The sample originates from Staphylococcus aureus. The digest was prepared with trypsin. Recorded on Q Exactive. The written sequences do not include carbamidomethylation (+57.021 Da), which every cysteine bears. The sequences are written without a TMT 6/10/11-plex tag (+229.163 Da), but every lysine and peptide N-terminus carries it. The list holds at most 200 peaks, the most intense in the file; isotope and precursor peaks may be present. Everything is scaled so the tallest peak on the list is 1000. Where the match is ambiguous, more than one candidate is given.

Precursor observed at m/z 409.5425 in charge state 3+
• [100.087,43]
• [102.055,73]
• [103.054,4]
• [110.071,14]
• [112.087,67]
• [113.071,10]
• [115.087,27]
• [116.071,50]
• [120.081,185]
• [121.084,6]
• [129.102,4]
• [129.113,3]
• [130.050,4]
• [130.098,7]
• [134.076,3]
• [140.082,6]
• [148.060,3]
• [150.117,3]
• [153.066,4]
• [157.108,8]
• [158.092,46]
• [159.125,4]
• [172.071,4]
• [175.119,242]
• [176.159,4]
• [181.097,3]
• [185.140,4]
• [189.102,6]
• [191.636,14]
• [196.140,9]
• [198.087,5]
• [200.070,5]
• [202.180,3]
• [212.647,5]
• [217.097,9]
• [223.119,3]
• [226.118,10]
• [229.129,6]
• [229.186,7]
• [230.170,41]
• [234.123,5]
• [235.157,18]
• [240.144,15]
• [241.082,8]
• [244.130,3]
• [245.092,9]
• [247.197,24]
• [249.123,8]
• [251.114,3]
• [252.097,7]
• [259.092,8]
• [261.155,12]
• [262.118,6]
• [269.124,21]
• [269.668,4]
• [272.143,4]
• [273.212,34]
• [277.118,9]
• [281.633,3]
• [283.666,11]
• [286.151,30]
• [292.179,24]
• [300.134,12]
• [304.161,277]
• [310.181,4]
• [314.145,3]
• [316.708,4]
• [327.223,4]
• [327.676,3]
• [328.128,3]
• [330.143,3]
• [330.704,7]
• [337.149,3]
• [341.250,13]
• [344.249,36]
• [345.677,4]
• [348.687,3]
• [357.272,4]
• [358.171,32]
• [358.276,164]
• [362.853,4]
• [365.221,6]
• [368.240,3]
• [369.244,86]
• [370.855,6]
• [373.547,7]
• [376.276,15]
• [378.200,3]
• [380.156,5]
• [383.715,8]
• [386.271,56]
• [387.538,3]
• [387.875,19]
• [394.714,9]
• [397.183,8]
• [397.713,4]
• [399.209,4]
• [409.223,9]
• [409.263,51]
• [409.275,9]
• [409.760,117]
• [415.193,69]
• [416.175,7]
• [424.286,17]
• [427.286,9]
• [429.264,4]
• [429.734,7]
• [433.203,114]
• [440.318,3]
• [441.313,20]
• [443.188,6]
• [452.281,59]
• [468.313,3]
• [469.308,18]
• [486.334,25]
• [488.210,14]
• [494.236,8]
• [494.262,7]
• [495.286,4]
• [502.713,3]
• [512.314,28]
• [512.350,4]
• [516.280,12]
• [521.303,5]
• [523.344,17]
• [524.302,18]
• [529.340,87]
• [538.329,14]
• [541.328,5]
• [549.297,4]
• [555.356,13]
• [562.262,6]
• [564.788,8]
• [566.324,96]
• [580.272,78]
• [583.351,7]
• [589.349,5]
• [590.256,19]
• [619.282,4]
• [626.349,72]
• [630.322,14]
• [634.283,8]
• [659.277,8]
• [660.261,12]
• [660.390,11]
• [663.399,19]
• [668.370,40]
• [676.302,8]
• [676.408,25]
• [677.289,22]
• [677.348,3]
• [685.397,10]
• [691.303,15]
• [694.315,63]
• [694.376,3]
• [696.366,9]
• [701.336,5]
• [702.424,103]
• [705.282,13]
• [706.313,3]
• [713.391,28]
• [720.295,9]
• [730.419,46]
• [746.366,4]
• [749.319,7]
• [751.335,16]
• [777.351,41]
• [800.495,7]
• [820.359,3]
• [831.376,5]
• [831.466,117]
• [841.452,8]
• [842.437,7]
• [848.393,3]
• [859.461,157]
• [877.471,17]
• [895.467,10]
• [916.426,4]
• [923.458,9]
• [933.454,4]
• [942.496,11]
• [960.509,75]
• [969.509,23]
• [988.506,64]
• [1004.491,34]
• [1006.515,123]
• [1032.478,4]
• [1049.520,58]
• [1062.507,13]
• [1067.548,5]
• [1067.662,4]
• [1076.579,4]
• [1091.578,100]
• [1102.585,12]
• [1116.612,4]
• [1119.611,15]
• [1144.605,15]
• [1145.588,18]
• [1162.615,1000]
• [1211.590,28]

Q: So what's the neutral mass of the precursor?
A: It comes to 1225.606 Da, via (m/z − 1.00728) × 3.

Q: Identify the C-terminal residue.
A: R, that is, arginine.

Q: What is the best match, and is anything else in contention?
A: RM[Oxidation]NFEER
Certainty: very high

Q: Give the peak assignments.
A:
  175.119 y1 +R
  304.161 y2 +E
  433.203 y3 +E
  580.272 y4 +F
  694.315 y5 +N
  386.271 b1 +R
  397.713 b4++ +M[Oxidation]NF
  923.458 b5 +E
  157.108 y1-H2O
  158.092 y1-NH3
  286.151 y2-H2O
  415.193 y3-H2O
  416.175 y3-NH3
  562.262 y4-H2O
  281.633 y4-H2O++
  676.302 y5-H2O
  677.289 y5-NH3
  777.351 y6-CH4SO
  469.308 b2-CH4SO
  516.280 b2-NH3
  583.351 b3-CH4SO
  630.322 b3-NH3
  730.419 b4-CH4SO
  859.461 b5-CH4SO
  988.506 b6-CH4SO
  358.276 a1
  895.467 a5
  102.055 immonium E
  112.087 immonium R-NH3
  120.081 immonium F
  129.113 immonium R
  230.170 tag ion
  121.084 immonium F 13C

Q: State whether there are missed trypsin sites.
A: Number missed: 1, directly after R1.

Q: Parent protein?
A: Membrane protein (SAMEA1531725_01651, A0AAJ4YXE2), residues 309 to 315 (shared; other genes: 10).